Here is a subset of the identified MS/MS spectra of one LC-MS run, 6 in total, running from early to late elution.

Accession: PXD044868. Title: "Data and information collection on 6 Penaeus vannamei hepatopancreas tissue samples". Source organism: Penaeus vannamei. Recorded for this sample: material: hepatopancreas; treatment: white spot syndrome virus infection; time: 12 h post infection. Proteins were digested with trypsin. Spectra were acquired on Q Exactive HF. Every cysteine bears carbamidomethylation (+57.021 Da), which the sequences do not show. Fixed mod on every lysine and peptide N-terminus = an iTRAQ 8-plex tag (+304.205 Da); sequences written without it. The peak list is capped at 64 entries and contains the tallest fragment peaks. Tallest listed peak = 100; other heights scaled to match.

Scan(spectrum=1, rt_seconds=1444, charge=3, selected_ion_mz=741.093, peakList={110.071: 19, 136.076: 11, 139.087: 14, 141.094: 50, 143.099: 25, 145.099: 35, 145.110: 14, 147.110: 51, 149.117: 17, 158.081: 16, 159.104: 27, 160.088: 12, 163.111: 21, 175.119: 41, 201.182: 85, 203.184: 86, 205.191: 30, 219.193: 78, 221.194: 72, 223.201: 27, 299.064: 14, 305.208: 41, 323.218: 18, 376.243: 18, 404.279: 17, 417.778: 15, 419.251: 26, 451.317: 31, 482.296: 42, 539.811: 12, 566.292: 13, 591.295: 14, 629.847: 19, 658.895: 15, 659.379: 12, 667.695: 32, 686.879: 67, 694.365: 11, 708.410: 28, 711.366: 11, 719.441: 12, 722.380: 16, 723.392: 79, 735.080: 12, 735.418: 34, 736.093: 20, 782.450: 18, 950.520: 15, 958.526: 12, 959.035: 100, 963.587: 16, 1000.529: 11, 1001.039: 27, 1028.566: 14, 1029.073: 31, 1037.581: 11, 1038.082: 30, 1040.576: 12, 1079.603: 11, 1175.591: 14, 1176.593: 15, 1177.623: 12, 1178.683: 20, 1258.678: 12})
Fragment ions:
175.119 y1 +R
417.778 y4++ +INK
963.587 y5 +E
482.296 y5++
539.811 y6++ +D
419.251 b1 +N
1258.678 b5
629.847 b5++
694.365 b6++ +E
735.080 precursor-H2O+++
735.418 precursor-NH3+++
136.076 Imm-Y
Ranking:
* NKYEDEINKR (prob. 0.90)
Modifications: only the fixed ones
Elemental formula: C76[13C]21H161N26[15N]3O29
Theoretical neutral mass: 2220.2631 Da

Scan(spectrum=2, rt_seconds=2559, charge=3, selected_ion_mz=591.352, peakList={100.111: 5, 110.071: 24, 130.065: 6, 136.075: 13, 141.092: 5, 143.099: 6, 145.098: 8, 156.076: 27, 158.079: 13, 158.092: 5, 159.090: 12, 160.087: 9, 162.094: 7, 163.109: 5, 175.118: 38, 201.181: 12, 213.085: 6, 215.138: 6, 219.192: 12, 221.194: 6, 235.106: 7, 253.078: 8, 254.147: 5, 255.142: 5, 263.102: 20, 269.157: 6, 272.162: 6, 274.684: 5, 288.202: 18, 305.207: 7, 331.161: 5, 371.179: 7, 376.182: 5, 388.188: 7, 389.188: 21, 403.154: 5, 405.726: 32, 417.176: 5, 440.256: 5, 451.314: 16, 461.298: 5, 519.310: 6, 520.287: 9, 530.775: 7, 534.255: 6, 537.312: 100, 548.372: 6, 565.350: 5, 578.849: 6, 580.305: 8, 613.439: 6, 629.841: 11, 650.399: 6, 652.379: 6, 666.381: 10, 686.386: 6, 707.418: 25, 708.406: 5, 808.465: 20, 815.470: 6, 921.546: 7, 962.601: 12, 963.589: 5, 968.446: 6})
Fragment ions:
175.118 y1 +R
288.202 y2 +L
613.439 y5 +VLL
962.601 y8 +YSV
405.726 b4++
530.775 b6++ +YS
580.305 b7++ +V
629.841 b8++ +V
686.386 b9++ +L
158.092 y1-NH3
110.071 Imm-H
136.075 Imm-Y
Ranking:
* RHPDYSVVLLLR (prob. 0.99)
Modifications: only the fixed ones
Elemental formula: C74[13C]7H134N23[15N]O20
Theoretical neutral mass: 1771.0411 Da
Species: Homo sapiens

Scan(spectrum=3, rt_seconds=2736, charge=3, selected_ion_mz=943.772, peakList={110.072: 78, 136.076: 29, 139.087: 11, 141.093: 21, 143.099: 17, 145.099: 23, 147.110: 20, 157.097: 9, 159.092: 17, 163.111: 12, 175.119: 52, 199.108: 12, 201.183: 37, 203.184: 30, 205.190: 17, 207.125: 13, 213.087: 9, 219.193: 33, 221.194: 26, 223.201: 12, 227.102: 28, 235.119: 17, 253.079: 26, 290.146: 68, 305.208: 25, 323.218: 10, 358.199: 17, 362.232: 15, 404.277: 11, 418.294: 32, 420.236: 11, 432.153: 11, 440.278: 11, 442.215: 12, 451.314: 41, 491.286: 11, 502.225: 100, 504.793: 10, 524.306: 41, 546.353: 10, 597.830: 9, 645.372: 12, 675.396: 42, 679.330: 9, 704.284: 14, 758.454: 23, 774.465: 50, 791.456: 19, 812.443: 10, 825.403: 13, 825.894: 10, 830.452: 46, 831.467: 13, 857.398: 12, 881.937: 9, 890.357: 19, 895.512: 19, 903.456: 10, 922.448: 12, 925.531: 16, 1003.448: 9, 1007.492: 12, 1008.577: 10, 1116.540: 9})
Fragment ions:
175.119 y1 +R
290.146 y2 +D
502.225 y4 +PD
704.284 y6 +SD
890.357 y7 +W
1003.448 y8 +L
1116.540 y9 +L
418.294 b1 +L
546.353 b2 +Q
675.396 b3 +E
774.465 b4 +V
1008.577 b6 +PH
504.793 b6++
597.830 b8++ +EG
857.398 b12++
922.448 precursor-CH4SO+++
110.072 Imm-H
159.092 Imm-W
Ranking:
* LQEVPHEGPM[+15.9949]CDLLWSDPDDR (prob. 0.99)
Modifications: oxidation on M10
Elemental formula: C114[13C]7H185N32[15N]O41S2
Theoretical neutral mass: 2828.3052 Da
Species: Penaeus vannamei

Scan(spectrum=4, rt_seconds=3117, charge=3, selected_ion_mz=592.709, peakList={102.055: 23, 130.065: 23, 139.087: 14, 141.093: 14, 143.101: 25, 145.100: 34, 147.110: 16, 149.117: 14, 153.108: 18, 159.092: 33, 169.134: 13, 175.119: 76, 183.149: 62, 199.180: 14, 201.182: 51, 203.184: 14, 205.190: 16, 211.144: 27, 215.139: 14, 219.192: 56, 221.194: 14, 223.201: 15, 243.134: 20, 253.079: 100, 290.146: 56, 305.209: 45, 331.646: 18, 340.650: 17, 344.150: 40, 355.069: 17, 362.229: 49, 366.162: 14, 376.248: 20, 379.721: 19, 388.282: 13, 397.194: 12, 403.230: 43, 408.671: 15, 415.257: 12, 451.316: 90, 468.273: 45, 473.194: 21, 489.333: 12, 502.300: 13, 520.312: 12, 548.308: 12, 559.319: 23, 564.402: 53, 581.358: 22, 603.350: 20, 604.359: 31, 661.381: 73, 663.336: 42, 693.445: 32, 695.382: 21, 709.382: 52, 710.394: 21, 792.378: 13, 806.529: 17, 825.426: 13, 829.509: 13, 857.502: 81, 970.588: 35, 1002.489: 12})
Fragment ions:
451.316 y1 +K
564.402 y2 +L
693.445 y3 +E
806.529 y4 +L
376.248 b1 +A
489.333 b2 +L
604.359 b3 +D
661.381 b4 +G
857.502 b6 +PV
970.588 b7 +L
829.509 a6
102.055 Imm-E
Ranking:
* ALDGPVLLELK (prob. 0.99)
Modifications: only the fixed ones
Elemental formula: C68[13C]14H142N18[15N]2O22
Theoretical neutral mass: 1775.1018 Da
Species: Penaeus vannamei

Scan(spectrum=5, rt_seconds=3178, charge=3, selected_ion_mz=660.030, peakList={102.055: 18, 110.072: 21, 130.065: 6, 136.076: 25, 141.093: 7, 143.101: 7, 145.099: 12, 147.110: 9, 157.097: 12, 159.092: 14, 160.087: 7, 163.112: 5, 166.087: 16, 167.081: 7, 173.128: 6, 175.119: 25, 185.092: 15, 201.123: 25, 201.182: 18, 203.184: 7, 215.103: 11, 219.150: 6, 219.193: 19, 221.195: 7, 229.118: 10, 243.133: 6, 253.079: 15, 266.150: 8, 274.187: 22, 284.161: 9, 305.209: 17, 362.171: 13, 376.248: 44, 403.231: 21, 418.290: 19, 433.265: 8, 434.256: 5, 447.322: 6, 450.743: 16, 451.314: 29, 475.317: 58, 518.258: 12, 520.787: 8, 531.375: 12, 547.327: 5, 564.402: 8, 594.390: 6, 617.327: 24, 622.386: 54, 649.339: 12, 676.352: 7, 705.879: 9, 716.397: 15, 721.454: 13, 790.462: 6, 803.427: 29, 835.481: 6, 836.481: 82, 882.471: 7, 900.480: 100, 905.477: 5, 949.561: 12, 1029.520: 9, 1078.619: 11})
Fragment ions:
175.119 y1 +R
274.187 y2 +V
403.231 y3 +E
518.258 y4 +D
617.327 y5 +V
716.397 y6 +V
803.427 y7 +S
900.480 y8 +P
450.743 y8++
1029.520 y9 +E
376.248 b1 +A
475.317 b2 +V
622.386 b3 +F
721.454 b4 +V
836.481 b5 +D
949.561 b6 +L
1078.619 b7 +E
882.471 y8-H2O
447.322 a2
594.390 a3
157.097 PS-CO internal
167.081 PS-H2O internal
185.092 PS internal
201.123 DL-CO internal
215.103 VD internal
229.118 DL internal
243.133 LE internal
266.150 PSV-H2O internal
284.161 PSV internal
362.171 FVD internal
102.055 Imm-E
Ranking:
* AVFVDLEPSVVDEVR (prob. 0.99)
Modifications: only the fixed ones
Elemental formula: C82[13C]7H144N21[15N]O28
Theoretical neutral mass: 1977.0726 Da

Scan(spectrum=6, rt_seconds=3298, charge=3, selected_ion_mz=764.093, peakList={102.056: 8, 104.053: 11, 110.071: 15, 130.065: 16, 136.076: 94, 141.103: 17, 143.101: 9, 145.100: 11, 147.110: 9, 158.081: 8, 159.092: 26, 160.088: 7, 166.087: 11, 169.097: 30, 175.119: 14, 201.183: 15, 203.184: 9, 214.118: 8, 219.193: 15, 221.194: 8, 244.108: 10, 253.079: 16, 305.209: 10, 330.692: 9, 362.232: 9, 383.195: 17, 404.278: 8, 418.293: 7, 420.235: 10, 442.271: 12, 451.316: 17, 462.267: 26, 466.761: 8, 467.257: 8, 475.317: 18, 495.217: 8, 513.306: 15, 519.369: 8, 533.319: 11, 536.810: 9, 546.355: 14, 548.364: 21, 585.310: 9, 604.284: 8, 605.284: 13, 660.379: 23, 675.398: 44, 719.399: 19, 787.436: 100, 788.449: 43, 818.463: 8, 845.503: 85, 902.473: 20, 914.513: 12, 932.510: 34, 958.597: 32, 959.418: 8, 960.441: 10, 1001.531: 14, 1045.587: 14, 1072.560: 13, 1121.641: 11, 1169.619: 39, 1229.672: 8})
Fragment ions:
175.119 y1 +R
462.267 y4 +SIS
787.436 y7 +PLD
902.473 y8 +D
1001.531 y9 +V
1072.560 y10 +A
1169.619 y11 +P
585.310 y11++
362.232 b1 +G
475.317 b2 +I
546.355 b3 +A
675.398 b4 +E
845.503 b6 +LG
958.597 b7 +I
1121.641 b8 +Y
141.103 PA-CO internal
169.097 PA internal
383.195 PAVD internal
102.056 Imm-E
136.076 Imm-Y
Ranking:
* GIAELGIYPAVDPLDSISR (prob. 0.99)
Modifications: only the fixed ones
Elemental formula: C96[13C]7H168N25[15N]O32
Theoretical neutral mass: 2289.2523 Da